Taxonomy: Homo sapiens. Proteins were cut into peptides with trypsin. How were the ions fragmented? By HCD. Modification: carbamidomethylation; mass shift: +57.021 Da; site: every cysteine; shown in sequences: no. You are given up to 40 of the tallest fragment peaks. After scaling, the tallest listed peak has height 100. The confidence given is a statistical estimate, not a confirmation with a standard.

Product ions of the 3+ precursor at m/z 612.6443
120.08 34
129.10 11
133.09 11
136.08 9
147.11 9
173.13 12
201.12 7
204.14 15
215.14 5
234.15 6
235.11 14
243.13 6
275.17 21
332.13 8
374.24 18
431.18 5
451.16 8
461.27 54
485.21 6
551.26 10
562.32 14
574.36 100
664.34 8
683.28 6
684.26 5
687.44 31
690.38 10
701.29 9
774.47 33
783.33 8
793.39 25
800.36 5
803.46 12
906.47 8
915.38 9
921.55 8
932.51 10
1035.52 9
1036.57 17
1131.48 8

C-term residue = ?
That is lysine (K).

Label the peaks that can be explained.
120.08 Imm-F
129.10 y1-H2O
147.11 y1
173.13 TV-CO internal
201.12 TV internal
204.14 y2
235.11 FS internal
275.17 y3
374.24 y4
431.18 DTVD internal
461.27 y5
485.21 b5
574.36 y6
683.28 b7-H2O
684.26 b7-NH3
687.44 y7
701.29 b7
774.47 y8
783.33 b8-NH3
800.36 b8
915.38 b9
921.55 y9
1036.57 y10
1131.48 b11-H2O

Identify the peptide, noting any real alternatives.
{"GNNQADTVDFSIISVAGK": "very strong, 99%"}

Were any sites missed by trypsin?
No site was missed.

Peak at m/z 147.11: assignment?
m/z 147.11 is due to y1, that is, the last residue (K), charge 1+.